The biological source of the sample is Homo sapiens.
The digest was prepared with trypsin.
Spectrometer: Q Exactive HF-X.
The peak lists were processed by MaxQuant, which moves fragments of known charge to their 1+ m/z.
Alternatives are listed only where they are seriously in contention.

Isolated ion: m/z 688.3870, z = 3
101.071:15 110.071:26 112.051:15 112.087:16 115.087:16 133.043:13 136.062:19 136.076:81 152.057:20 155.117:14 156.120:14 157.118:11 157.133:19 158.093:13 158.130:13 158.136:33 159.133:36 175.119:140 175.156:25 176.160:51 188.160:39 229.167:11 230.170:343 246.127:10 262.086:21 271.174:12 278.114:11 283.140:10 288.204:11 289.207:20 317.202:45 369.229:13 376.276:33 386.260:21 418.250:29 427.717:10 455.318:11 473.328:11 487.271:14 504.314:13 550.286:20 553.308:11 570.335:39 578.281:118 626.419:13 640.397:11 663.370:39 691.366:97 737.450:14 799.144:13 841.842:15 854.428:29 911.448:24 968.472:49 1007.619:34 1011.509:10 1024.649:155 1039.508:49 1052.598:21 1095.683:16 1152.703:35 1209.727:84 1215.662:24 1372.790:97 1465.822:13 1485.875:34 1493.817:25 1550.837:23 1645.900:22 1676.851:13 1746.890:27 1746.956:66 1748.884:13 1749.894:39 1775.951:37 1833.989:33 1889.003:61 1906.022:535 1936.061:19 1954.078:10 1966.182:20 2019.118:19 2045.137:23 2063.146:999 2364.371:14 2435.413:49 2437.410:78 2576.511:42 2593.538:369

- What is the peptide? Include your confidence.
  [TMT6plex]-STC[Carbamidomethyl]IYGGAPK[TMT6plex]GPQIR
Confidence: 0.99

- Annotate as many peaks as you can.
  m/z 101.071: Q immonium
m/z 112.087: R-NH3 immonium
m/z 133.043: C(cam) immonium
m/z 136.076: Y immonium
m/z 158.093: y1-NH3
m/z 175.119: y1
m/z 230.170: whole tag
m/z 271.174: y2-NH3
m/z 278.114: YGG internal
m/z 283.140: GPQ internal
m/z 288.204: y2
m/z 289.207: a1
m/z 317.202: b1
m/z 418.250: b2
m/z 504.314: y7-NH3++
m/z 550.286: a3
m/z 553.308: y5-NH3
m/z 570.335: y5
m/z 578.281: b3
m/z 640.397: K[TMT6plex]GPQ internal
m/z 663.370: a4
m/z 691.366: b4
m/z 737.450: PK[TMT6plex]GPQ internal
m/z 854.428: b5
m/z 911.448: b6
m/z 968.472: b7
m/z 1007.619: y7-NH3
m/z 1011.509: a8
m/z 1024.649: y7
m/z 1039.508: b8
m/z 1095.683: y8
m/z 1152.703: y9
m/z 1209.727: y10
m/z 1372.790: y11
m/z 1465.822: a10
m/z 1485.875: y12
m/z 1493.817: b10
m/z 1550.837: b11
m/z 1645.900: y13
m/z 1746.956: y14
m/z 1775.951: b13
m/z 2063.146: precursor

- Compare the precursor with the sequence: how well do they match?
  The calculated m/z is 688.3873, so the error is -0.4 ppm.